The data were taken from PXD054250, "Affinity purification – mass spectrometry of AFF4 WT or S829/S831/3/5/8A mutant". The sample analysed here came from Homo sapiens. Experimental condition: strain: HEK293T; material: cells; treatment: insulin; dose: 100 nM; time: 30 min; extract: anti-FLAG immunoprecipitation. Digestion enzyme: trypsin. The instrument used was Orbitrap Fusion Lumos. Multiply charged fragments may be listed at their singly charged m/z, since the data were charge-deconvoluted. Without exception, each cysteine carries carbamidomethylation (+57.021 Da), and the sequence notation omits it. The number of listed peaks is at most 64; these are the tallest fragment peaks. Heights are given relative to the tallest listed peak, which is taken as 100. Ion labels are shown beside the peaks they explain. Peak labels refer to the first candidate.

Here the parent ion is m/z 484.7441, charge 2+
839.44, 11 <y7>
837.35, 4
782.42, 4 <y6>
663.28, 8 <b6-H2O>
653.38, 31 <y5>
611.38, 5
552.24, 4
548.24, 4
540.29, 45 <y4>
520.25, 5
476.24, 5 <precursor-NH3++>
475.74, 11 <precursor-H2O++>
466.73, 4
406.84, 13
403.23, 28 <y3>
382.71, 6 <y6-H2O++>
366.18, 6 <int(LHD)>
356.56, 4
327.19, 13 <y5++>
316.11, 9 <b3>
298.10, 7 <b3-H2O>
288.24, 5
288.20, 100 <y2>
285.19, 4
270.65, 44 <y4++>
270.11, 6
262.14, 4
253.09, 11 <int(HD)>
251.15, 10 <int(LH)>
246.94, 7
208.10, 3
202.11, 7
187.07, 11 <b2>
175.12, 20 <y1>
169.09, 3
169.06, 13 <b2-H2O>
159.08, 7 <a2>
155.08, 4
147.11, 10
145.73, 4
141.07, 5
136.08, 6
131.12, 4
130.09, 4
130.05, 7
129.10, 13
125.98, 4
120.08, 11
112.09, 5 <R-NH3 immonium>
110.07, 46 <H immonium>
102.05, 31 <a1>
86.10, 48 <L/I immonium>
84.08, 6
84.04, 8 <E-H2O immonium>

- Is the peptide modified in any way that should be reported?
  Negative.

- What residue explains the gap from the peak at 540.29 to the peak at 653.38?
  The distance between the peaks is 113.09, which fits the residue mass of leucine or isoleucine (L/I), 113.08.

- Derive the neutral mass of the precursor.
  967.474 Da; that is (m/z − 1.00728) times 2.

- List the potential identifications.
  EGELHDLR
Probability: 99%
Lower-ranked matches: n/a